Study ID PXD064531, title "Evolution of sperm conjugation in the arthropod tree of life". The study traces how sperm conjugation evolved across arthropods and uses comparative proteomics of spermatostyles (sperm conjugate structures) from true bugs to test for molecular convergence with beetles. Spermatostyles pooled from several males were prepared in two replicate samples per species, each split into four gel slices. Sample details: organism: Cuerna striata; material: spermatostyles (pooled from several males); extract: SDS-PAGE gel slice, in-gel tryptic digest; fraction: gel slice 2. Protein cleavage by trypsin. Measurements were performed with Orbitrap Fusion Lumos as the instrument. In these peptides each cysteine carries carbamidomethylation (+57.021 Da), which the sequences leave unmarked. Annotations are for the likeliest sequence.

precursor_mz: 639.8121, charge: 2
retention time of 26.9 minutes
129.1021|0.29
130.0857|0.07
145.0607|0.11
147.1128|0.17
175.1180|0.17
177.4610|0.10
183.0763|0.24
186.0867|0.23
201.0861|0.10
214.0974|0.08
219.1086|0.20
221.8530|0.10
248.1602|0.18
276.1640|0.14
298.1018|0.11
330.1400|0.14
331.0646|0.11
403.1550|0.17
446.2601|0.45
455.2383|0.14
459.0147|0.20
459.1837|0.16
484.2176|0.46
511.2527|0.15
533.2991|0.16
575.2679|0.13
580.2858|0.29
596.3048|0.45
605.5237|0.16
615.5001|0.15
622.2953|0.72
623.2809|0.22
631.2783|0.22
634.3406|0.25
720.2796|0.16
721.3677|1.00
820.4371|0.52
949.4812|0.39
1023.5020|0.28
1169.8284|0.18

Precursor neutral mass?
1277.610 Da = 2 × (m/z − 1.00728).

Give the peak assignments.
147.11 -> y_1, 248.16 -> y_2, 446.26 -> y_4, 634.34 -> y_6, 721.37 -> y_7, 820.44 -> y_8, 949.48 -> y_9, 145.06 -> b_2, 330.14 -> b_4, 459.18 -> b_5, 129.10 -> y_1-H2O, 130.09 -> y_1-NH3, 186.09 -> GQ internal

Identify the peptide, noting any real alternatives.
SGGQEVSTSPTTK [very strong]

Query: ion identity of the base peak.
m/z 721.3677 is identified as y_7, representing the last 7 residues (STSPTTK), charge 1+.

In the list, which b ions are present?
b2, b4 and b5.

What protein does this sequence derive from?
Laminin subunit alpha (g.42682, A0A1B6G8N5, Cuerna arida), residues 3081 to 3093.

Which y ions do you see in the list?
y1, y2, y4, y6, y7, y8 and y9.